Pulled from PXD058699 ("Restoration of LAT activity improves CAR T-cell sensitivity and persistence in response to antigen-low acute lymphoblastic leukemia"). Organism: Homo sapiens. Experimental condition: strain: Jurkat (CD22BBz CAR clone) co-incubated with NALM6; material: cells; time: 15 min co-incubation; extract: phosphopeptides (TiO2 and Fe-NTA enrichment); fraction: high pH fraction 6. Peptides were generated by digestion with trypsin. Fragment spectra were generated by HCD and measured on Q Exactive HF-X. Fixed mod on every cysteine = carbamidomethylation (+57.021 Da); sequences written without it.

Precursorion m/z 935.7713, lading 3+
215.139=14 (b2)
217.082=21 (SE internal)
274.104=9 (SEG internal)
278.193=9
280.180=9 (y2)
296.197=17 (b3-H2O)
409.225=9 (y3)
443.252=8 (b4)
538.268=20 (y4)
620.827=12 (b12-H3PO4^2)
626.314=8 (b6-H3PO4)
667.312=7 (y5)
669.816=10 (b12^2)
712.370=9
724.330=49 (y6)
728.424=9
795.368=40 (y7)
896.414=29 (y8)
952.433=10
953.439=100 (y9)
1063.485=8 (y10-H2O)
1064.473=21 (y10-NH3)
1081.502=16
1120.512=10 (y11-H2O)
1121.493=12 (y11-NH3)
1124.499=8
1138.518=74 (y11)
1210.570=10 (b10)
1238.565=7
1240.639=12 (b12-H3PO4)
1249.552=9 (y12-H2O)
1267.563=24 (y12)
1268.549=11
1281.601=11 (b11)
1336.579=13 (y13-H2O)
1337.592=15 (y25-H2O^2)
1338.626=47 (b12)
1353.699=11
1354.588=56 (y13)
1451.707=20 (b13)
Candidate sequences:
#1 LTVENS(ph)PK(+4)QEAGISEGQGTAGEEEEK(+4) [0.99]
PTMs: phosphorylation on S6, a SILAC label on K8 and a SILAC label on K26; Chemical formula: C111H174[2H]8N31O51P; Explained intensity: 88%; Backbone bonds with an ion: 16 of 25; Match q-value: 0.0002; Protein match: Density-regulated protein (DENR, O43583); Organism: Homo sapiens; Measured neutral mass: 2804.292 Da